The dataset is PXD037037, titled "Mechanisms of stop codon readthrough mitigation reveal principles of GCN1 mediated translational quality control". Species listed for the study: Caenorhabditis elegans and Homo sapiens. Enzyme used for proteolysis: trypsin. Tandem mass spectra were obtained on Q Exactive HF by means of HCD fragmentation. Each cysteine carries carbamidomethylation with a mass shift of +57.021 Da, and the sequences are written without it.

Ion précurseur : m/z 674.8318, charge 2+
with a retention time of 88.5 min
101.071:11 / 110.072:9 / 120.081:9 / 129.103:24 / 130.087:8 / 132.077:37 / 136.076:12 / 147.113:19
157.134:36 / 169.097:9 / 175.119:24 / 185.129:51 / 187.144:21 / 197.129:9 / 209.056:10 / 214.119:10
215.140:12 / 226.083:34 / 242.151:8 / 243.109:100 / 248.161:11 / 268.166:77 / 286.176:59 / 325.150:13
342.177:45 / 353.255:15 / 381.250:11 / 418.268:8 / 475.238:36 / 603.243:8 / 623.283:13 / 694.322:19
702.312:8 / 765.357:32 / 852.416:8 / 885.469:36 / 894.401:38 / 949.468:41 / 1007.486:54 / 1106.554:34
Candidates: none found